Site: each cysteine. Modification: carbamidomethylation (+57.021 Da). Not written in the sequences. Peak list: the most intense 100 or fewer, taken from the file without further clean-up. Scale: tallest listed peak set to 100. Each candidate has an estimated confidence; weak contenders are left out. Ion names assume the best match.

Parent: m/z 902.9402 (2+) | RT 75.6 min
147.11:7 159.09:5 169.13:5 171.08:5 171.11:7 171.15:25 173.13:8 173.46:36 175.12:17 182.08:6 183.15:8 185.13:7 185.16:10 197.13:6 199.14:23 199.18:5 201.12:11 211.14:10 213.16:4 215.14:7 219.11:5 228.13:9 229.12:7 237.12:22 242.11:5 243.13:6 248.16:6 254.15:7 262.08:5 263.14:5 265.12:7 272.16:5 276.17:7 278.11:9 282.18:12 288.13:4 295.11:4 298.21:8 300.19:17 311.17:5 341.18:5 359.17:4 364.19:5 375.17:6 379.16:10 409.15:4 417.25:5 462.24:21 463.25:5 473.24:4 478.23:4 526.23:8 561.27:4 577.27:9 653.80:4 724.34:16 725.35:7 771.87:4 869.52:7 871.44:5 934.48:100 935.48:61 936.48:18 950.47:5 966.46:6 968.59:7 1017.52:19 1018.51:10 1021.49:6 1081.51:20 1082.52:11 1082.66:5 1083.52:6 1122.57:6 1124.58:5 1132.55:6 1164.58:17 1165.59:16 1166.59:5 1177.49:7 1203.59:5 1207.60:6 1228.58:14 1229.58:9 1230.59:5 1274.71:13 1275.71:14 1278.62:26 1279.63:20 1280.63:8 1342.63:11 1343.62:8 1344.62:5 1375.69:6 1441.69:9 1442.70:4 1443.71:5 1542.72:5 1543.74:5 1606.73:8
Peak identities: y1 +R 175.12; y2 +T 276.17; y3 +W 462.24; y4 +D 577.27; y5 +F 724.34; y7 +PI 934.48; y8 +M(+15.99) 1081.51; y9 +F 1228.58; y10 +N 1342.63; y12 +TY 1606.73; b2 +VV 199.14; b3 +T 300.19; y8-64 1017.52; y9-64 1164.58; y10-64 1278.62; y11-64 1441.69; b3-18 282.18; b11-64 1279.63; a2 171.15; int. VTY 364.19; int. TYN 379.16; int. NFM(+15.99) 409.15; int. PIFD 473.24; int. VTYN 478.23; int. TYNF 526.23; imm. W 159.09; y3 iso1 463.25; y5 iso1 725.35; y7 iso1 935.48; y7 iso2 936.48; y8-64 iso1 1018.51; y8 iso1 1082.52; y8 iso2 1083.52; y9-64 iso1 1165.59; y9-64 iso2 1166.59; y9 iso1 1229.58; y9 iso2 1230.59; b11-64 iso1 1280.63; y10 iso1 1343.62; y10 iso2 1344.62; y11-64 iso1 1442.70; y11-64 iso2 1443.71
Interpretation: VVTYNFM(+15.99)PIFDWTR
How sure: confident
Formula: C86H121N19O22S
Calculated monoisotopic mass: 1803.8654 Da
Residues the ladder does not order: P8-I9

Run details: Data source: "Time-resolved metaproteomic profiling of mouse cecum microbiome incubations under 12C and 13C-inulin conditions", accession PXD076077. Protein cleavage by trypsin. Acquired on Orbitrap Fusion with HCD.